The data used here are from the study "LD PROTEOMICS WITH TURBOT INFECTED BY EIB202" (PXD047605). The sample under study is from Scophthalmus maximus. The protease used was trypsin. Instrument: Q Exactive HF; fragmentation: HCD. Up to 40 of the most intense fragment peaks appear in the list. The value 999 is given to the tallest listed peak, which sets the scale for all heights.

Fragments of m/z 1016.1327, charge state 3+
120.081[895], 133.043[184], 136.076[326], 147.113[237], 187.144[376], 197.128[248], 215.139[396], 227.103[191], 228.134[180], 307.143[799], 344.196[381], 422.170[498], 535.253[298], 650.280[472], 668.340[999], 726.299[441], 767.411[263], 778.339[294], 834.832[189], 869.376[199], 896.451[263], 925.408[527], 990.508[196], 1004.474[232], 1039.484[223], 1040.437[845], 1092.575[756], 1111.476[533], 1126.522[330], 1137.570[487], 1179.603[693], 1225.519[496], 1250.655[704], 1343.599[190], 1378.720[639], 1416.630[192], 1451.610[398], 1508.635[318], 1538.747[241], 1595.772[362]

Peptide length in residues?
25 residues in total.

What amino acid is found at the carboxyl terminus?
Lysine (K).

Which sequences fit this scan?
ITFYQLSHFLQC(cam)GPENADFQDLDC(cam)K (0.99)

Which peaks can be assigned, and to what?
{"y1": 147.113, "y2": 307.143, "y3": 422.170, "y4": 535.253, "y5": 650.280, "y6": 778.339, "y7": 925.408, "y8": 1040.437, "y9": 1111.476, "y10": 1225.519, "y12": 1451.610, "y12^2+": 726.299, "y13": 1508.635, "y14^2+": 834.832, "y23^2+": 1416.630, "b2": 215.139, "b8": 990.508, "b9": 1137.570, "b10": 1250.655, "b11": 1378.720, "b12": 1538.747, "b13": 1595.772, "b2-H2O": 197.128, "b3-H2O": 344.196, "b19-NH3^2+": 1126.522, "a2": 187.144, "int PE": 227.103, "immonium F": 120.081, "immonium C(cam)": 133.043, "immonium Y": 136.076}
Another precursor seems to contribute: VAANLEAGTC(cam)FINNYNISPVEVPFGGYK (3+), giving y6 668.340, y7 767.411, y8 896.451, y10 1092.575, y11 1179.603